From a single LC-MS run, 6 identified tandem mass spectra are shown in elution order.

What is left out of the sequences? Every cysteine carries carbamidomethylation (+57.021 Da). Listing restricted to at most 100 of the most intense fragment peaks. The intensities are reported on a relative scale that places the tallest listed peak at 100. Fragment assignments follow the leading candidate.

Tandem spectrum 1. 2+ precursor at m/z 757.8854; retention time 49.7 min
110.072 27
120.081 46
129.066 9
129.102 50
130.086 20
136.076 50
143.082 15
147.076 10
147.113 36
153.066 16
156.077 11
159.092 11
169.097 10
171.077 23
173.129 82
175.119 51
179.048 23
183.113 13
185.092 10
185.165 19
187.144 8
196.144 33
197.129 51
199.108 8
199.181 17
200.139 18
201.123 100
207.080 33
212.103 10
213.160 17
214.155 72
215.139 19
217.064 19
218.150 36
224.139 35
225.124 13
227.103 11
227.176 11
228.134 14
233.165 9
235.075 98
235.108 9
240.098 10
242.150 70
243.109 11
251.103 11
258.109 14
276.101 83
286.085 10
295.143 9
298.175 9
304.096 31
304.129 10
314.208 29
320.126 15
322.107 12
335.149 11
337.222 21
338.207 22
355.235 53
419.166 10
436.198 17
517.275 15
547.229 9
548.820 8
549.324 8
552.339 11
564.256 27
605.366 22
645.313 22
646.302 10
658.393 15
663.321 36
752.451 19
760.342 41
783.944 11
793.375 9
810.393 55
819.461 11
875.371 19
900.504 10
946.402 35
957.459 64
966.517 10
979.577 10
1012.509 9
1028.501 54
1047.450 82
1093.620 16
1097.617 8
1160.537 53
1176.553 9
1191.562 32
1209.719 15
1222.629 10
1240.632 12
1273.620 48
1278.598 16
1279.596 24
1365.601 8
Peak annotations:
175.12: y1 +R
335.15: y2 +C
1160.54: y10
1273.62: y11 +I
242.15: b2 +QI
355.24: b3 +I
810.39: b7
224.14: b2-H2O
225.12: b2-NH3
337.22: b3-H2O
338.21: b3-NH3
793.38: b7-NH3
214.16: a2
Best candidate: QIIEDNPLGSLCR (90%)
Backbone bonds with an ion: 5 of 12 | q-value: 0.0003 | Protein: 1-phosphatidylinositol 4,5-bisphosphate phosphodiesterase gamma-2 (PLCG2, P16885) | Neutral mass: 1513.756 Da | Order not shown by the fragments: Q1-I2, E4-P7, L8-L11
Apparently also in the isolation window: M[Oxidation]SSYAFFVQTCR [z=2] - b2 235.08, b3 322.11, y3 436.20, y4 564.26, y5 663.32, y7 957.46, y8 1028.50, y9 1191.56, y10 1278.60

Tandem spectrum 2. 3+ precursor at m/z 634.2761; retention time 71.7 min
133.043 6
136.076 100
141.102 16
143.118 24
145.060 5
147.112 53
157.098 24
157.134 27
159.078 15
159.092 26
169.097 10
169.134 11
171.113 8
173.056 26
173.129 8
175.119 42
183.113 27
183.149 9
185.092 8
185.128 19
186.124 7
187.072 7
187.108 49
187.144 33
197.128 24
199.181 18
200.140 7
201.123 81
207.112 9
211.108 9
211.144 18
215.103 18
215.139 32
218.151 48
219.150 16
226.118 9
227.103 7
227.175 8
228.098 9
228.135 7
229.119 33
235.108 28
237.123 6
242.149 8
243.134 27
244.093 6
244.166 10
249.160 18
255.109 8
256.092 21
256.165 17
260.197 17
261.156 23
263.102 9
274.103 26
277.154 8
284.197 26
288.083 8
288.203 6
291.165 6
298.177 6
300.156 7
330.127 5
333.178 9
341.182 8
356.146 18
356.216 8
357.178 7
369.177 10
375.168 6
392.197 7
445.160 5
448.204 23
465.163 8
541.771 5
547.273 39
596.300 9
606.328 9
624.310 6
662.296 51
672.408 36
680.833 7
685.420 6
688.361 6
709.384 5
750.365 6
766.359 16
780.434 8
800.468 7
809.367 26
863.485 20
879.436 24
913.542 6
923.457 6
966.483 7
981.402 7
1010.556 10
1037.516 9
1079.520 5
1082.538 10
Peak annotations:
147.11: y1 +K
218.15: y2 +A
333.18: y3 +D
448.20: y4 +D
547.27: y5 +V
662.30: y6 +D
809.37: y7 +F
981.40: y9 +GD
171.11: b2 +LG
284.20: b3 +I
200.14: y2-H2O
201.12: y2-NH3
143.12: a2
244.09: internal ADG
288.08: internal DGD
330.13: internal DVD
445.16: internal DVDD
465.16: internal YDAD
136.08: immonium Y
Best candidate: LGIYDADGDGDFDVDDAK (99%)
Backbone bonds with an ion: 10 of 17 | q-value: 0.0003 | Protein: Aspartyl/asparaginyl beta-hydroxylase (ASPH, Q12797) | Neutral mass: 1899.806 Da | Order not shown by the fragments: L1-G2, Y4-D9, G10-D11

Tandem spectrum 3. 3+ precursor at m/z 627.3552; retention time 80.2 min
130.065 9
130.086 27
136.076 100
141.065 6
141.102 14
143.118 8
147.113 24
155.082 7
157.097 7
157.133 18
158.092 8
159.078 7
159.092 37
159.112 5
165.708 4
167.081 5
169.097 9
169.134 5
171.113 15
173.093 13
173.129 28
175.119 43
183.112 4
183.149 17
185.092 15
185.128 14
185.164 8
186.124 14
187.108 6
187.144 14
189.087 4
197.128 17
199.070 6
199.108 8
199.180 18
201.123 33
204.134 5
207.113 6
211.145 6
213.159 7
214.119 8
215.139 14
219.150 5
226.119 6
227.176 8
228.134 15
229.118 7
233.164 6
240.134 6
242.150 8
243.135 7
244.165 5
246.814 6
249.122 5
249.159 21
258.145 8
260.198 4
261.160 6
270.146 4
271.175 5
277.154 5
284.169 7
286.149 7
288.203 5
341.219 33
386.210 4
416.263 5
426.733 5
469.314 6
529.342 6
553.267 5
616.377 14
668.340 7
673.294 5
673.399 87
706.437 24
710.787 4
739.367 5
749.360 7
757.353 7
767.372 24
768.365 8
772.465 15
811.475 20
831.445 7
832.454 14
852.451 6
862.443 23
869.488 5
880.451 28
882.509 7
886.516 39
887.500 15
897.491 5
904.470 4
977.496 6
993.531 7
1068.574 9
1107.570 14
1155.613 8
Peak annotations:
147.11: y1 +K
260.20: y2 +I
187.14: y3++ +L
244.17: y4++ +N
673.40: y6 +EG
772.47: y7 +V
887.50: y8 +D
228.13: b2 +LN
130.09: y1-NH3
469.31: y4-H2O
869.49: y8-H2O
Best candidate: LNVSQQPLLDVEGNLIK (98%)
Backbone bonds with an ion: 8 of 16 | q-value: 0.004 | Protein: Mismatch repair endonuclease PMS2 (PMS2, P54278) | Neutral mass: 1879.044 Da | Order not shown by the fragments: L1-N2, V3-L9, E12-G13

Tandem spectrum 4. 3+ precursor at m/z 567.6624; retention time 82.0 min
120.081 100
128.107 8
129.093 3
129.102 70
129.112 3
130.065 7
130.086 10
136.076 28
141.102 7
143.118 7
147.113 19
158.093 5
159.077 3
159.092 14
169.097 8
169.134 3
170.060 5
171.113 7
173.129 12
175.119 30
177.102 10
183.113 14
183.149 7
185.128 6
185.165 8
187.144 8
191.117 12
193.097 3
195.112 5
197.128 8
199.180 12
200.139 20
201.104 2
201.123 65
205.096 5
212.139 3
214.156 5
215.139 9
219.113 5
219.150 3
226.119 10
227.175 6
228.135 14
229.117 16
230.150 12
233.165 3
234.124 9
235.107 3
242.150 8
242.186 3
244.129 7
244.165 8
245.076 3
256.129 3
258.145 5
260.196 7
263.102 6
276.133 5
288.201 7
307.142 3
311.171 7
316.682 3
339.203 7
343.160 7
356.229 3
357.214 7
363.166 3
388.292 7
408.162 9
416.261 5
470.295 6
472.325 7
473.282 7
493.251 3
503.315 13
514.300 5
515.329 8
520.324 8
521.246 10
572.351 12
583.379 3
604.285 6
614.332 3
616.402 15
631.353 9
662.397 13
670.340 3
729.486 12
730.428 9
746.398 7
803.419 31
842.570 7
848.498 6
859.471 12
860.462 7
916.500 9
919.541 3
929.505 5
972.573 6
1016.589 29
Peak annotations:
175.12: y1 +R
288.20: y2 +L
416.26: y3 +Q
515.33: y4 +V
662.40: y5 +F
848.50: y7 +SV
919.54: y8 +A
1016.59: y9 +P
229.12: b2 +DI
343.16: b3 +N
158.09: y1-NH3
201.12: a2
256.13: internal PAS
258.15: internal ASV
120.08: immonium F
129.11: immonium R
Best candidate: DINITKPASVFVQLR (99%)
Backbone bonds with an ion: 10 of 14 | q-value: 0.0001 | Protein: Nuclear factor NF-kappa-B p105 subunit (NFKB1, P19838) | Neutral mass: 1699.965 Da | Order not shown by the fragments: D1-I2, I4-K6, S9-V10
Apparently also in the isolation window: KLNFQVELLLDKLK [z=3] - y1 147.11, b2 242.19, y2 260.20, b3 356.23, y3 388.29, y4 503.32, y5 616.40, b5 631.35, y6 729.49, b6 730.43, y7 842.57, b7 859.47

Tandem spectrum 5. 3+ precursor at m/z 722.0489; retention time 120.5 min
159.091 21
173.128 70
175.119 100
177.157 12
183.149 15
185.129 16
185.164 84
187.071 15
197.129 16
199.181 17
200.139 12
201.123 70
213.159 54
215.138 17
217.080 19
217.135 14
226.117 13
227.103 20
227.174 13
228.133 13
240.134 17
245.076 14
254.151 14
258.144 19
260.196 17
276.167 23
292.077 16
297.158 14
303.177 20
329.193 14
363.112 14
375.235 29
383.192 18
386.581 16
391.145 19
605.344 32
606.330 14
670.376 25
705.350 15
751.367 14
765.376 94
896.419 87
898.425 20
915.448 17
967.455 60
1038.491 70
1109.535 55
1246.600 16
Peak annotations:
175.12: y1 +R
276.17: y2 +T
375.24: y3 +V
605.34: y5 +MV
303.18: y5++
765.38: y6 +C
383.19: y6++
896.42: y7 +M
967.46: y8 +A
1038.49: y9 +A
1109.54: y10 +A
213.16: b2 +VL
185.16: a2
173.13: internal SI-CO
199.18: internal IL-CO
200.14: internal LN-CO
201.12: internal SI
227.17: internal IL
228.13: internal LN
240.13: internal LGS-H2O
258.14: internal LGS
292.08: internal MC
391.15: internal CMV
Best candidate: VLGSILNASTVAAAMCMVVTR (99%)
Backbone bonds with an ion: 10 of 20 | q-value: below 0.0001 | Protein: RNA-binding protein RO60 (RO60, P10155) | Neutral mass: 2163.125 Da | Order not shown by the fragments: V1-L2, G3-V11, M17-V18

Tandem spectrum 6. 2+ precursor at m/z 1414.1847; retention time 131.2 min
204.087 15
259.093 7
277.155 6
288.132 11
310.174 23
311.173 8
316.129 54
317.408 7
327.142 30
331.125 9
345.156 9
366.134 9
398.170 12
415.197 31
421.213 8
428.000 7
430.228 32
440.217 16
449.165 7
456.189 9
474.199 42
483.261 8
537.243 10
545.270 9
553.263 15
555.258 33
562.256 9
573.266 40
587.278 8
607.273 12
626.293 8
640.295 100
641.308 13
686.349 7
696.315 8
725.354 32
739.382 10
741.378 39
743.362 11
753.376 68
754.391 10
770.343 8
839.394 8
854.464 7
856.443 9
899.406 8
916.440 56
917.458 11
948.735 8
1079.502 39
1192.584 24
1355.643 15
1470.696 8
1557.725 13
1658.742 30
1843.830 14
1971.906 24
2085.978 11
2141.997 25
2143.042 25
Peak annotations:
310.17: y2 +YK
553.26: y4 +NE
640.30: y5 +S
753.38: y6 +I
916.44: y7 +Y
1079.50: y8 +Y
1192.58: y9 +L
1355.64: y10 +Y
1470.70: y11 +D
1557.73: y12 +S
1658.74: y13 +T
1971.91: y16 +EAL
2142.00: y18 +GI
345.16: b3 +GTW
474.20: b4 +E
573.27: b5 +V
686.35: b6 +I
743.36: b7 +G
856.44: b8 +I
421.21: y3-H2O
899.41: y7-NH3
770.34: y12-H2O++
327.14: b3-H2O
456.19: b4-H2O
555.26: b5-H2O
725.35: b7-H2O
545.27: a5
277.16: internal YL
288.13: internal TW
316.13: internal WE
331.13: internal SNE
415.20: internal WEV
440.22: internal YLY
Best candidate: GTWEVIGIEALTSDYLYYISNEYK (99%)
Backbone bonds with an ion: 17 of 23 | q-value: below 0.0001 | Protein: Dipeptidyl peptidase 4 (DPP4, P27487) | Neutral mass: 2826.355 Da | Order not shown by the fragments: G1-W3, E9-L11, N21-E22, Y23-K24

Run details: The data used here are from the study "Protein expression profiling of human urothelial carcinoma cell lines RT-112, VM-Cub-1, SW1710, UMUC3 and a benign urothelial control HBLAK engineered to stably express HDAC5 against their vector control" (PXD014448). Organism of origin: Homo sapiens. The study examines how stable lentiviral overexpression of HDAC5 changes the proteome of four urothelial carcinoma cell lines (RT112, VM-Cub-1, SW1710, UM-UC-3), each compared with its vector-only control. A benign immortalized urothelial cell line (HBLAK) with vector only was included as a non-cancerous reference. Sample details: strain: SW1710; material: cultured cells; genotype: empty vector control; health: urothelial carcinoma; medium: DMEM GlutaMAX with 10% fetal calf serum. Digestion enzyme: trypsin. Fragmentation: HCD; instrument: Q Exactive.